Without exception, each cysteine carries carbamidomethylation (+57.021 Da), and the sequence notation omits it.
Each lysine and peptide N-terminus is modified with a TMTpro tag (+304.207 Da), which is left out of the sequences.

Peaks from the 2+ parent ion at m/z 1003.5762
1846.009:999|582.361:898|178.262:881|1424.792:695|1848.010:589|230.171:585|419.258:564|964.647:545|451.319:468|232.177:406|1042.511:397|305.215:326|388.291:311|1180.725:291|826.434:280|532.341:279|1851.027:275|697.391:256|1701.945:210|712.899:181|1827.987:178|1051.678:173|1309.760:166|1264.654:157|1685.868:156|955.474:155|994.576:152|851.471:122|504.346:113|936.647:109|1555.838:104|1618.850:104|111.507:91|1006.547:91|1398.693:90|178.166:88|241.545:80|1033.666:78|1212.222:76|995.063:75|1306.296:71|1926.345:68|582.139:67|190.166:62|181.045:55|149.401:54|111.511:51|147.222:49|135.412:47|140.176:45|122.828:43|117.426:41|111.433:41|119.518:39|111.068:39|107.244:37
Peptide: NLKSEEDMK 0.99
Chemical formula: C68[13C]21H151N15[15N]6O27S
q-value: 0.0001
Protein match: Myoglobin (Mb, P04247)
Protein's organism: Mus musculus
Precursor neutral mass: 2005.138 Da
Fragment matches: y2 582.361, b7 1424.792, b1 419.258, b3 964.647, y1 451.319, y6 1042.511, cleaved tag 305.215, b5 1180.725, y4 826.434, b2 532.341, y3 697.391, b7^2+ 712.899, b4 1051.678, b6 1309.760, y5 955.474, precursor-18^2+ 994.576, a2 504.346, a3 936.647, b8 1555.838, b4-18 1033.666, precursor-17^2+ 995.063

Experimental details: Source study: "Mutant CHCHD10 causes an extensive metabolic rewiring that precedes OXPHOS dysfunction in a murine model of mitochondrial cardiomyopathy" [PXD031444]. Sample origin: Mus musculus. Cleaved with trypsin. Instrument and fragmentation method: Orbitrap Fusion Lumos, HCD.